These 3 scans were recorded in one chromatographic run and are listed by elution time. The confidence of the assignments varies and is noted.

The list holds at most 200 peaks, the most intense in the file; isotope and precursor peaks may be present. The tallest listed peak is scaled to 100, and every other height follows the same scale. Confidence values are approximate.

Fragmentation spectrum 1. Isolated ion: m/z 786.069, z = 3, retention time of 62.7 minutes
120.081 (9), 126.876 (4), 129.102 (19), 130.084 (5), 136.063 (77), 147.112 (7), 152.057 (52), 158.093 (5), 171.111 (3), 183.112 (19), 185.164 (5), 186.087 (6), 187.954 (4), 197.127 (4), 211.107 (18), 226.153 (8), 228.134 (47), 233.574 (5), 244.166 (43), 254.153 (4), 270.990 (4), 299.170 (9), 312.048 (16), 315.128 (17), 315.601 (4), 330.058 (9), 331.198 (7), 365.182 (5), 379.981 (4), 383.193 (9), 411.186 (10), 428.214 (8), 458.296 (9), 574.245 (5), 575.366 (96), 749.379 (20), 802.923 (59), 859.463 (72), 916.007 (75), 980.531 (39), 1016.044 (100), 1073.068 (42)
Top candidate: INAELLFRPTALST[+79.9663]PSFSSPK
How sure: 45%
Other candidates: INAELLFRPTALS[+79.9663]TPSFSSPK (confidence 40%); INAELLFRPT[+79.9663]ALSTPSFSSPK (confidence 10%)
Interpreted peaks, taking the likeliest candidate: y19-H3PO4^2 (1016.044) | y17-H3PO4^2 (916.007) | y16-H3PO4^2 (859.463) | y15-H3PO4^2 (802.923) | b2 (228.134) | y2 (244.166) | y20-H3PO4^2 (1073.068) | y18-H3PO4^2 (980.531) | y7 (749.379) | y1-H2O (129.102) | b2-NH3 (211.107) | internal NAE (315.128) | b4-NH3 (411.186) | b3 (299.170) | imm. F (120.081) | y2-H2O (226.153) | b4 (428.214) | y3 (331.198) | y1 (147.112) | internal NA (186.087) | internal NA-CO (158.093) | y1-NH3 (130.084)

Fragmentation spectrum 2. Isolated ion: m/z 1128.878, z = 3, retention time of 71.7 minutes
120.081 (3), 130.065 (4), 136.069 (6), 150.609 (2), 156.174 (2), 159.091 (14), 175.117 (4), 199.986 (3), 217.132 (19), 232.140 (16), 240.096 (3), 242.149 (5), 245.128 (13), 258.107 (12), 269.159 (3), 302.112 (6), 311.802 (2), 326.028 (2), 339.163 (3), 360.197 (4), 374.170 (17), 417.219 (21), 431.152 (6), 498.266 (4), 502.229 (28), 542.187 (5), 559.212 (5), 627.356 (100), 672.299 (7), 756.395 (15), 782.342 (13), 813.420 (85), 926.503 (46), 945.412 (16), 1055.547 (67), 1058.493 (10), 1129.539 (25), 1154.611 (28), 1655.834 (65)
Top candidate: KAS[+79.9663]QTSVYLQEWDIPFEQVELGEPIGQGR
How sure: 45%
Other candidates: KASQT[+79.9663]SVYLQEWDIPFEQVELGEPIGQGR (confidence 25%); KASQTS[+79.9663]VYLQEWDIPFEQVELGEPIGQGR (confidence 25%)
Interpreted peaks, taking the likeliest candidate: y6 (627.356) | y8 (813.420) | y10 (1055.547) | y15 (1655.834) | y9 (926.503) | y11 (1154.611) | internal PFEQ (502.229) | y4 (417.219) | internal PF-CO (217.132) | internal PFE (374.170) | b8 (945.412) | y2 (232.140) | y7 (756.395) | imm. W (159.091) | b7 (782.342) | internal PF (245.128) | internal QE (258.107) | b9 (1058.493) | internal WD (302.112) | internal EWD (431.152) | internal LQ (242.149) | internal QEWD (559.212) | y1 (175.117) | b5-H3PO4 (498.266) | y3 (360.197) | b3-H3PO4 (269.159) | imm. F (120.081) | internal QE-H2O (240.096)

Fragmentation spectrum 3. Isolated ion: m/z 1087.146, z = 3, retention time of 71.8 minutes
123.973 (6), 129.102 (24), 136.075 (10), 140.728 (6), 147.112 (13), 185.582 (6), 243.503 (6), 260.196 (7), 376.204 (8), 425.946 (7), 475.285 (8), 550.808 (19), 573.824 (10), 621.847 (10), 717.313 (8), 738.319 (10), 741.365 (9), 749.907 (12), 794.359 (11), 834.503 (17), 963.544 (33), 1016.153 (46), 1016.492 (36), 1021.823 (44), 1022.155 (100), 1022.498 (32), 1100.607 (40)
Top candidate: MLS[+79.9663]RDSSQEYTDS[+79.9663]TGIDLHEFLVNTLK
How sure: 5%
Other candidates: MLS[+79.9663]RDSS[+79.9663]QEYTDSTGIDLHEFLVNTLK (confidence 5%); MLSRDS[+79.9663]SQEYTDS[+79.9663]TGIDLHEFLVNTLK (confidence 5%); MLS[+79.9663]RDS[+79.9663]SQEYTDSTGIDLHEFLVNTLK (confidence 5%); none of these (confidence 80%)
Interpreted peaks, taking the likeliest candidate: y9 (1100.607) | y8 (963.544) | y1-H2O (129.102) | y9^2 (550.808) | y7 (834.503) | y1 (147.112) | y13^2 (749.907) | imm. Y (136.075) | y4 (475.285) | y2 (260.196)

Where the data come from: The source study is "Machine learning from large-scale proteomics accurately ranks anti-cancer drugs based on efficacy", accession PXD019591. Organism: Homo sapiens. Conditions of this sample: material: cancer cell line. The proteins were cleaved with trypsin. The spectra were recorded on Q Exactive Plus.